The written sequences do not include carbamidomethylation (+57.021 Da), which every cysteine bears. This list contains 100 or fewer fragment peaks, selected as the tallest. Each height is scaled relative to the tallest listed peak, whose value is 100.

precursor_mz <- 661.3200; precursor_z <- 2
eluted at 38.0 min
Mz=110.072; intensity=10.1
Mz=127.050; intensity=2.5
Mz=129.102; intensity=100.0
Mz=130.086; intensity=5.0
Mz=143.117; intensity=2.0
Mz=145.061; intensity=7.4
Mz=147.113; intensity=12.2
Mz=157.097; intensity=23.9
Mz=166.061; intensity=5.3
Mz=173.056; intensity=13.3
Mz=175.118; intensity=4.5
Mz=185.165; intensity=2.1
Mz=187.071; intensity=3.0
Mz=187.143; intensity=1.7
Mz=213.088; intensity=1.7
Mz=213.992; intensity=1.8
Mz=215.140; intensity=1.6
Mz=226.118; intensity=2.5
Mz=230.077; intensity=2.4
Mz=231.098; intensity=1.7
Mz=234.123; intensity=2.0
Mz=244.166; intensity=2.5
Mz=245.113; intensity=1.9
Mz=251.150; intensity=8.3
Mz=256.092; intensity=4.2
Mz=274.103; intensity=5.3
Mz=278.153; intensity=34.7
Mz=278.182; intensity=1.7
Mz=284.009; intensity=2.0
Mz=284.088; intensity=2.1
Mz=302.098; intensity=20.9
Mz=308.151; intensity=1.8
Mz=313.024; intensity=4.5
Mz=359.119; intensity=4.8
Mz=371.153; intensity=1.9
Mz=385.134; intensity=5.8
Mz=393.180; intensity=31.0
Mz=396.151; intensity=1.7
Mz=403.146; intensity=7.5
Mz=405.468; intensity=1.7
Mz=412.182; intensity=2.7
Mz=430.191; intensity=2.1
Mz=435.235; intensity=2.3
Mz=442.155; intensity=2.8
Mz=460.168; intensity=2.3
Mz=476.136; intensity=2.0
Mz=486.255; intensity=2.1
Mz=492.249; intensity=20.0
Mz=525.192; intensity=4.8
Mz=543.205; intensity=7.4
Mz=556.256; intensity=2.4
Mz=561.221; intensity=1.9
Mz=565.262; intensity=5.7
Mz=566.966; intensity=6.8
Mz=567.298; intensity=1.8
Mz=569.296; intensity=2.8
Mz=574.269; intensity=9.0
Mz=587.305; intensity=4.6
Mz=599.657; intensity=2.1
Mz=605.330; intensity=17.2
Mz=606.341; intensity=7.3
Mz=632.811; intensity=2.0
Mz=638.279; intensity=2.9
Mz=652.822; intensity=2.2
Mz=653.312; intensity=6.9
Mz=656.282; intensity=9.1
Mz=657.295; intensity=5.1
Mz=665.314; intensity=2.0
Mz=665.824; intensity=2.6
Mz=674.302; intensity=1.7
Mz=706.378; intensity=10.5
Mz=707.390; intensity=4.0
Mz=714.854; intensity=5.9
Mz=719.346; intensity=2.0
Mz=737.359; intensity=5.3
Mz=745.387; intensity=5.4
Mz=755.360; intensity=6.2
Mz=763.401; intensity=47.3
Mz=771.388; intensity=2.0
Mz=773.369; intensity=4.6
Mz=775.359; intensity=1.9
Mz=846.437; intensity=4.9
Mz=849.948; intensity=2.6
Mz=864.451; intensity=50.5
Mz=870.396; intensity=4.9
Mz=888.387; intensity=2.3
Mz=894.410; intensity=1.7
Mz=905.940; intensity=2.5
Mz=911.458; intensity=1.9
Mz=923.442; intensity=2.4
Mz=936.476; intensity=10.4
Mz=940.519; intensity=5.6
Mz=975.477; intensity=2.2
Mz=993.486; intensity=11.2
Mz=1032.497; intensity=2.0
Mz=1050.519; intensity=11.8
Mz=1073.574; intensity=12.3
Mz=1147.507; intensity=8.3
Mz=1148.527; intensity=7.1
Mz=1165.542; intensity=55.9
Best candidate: GVN[Deamidated]GETGTLVDMK (99%)
Theoretical neutral mass: 1320.6231 Da
Precursor error: +1.8 ppm
Share of listed intensity explained: 65%
Bonds covered: 12 of 12
Residues the ladder does not order: none
Assignments: y_1 +K (147.113), y_2 +M (278.153), y_3 +D (393.180), y_4 +V (492.249), y_5 +L (605.330), y_6 +T (706.378), y_7 +G (763.401), y_8 +T (864.451), y_9 +E (993.486), y_10 +G (1050.519), y_11 +N[Deamidated] (1165.542), y_12(2+) +V (632.811), b_2 +GV (157.097), y_1-17 (130.086), y_7-18 (745.387), y_8-18 (846.437), y_9-18 (975.477), y_10-18 (1032.497), y_11-18(2+) (574.269), a_2 (129.102), int N[Deamidated]G-28 (145.061), int N[Deamidated]G (173.056), int GE (187.071), int TL-28 (187.143), int ET-18 (213.088), int TL (215.140), int ET (231.098), int N[Deamidated]GE-18 (284.088), int N[Deamidated]GE (302.098), int N[Deamidated]GET (403.146)

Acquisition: The sample was sourced from Homo sapiens. Frag. method: HCD.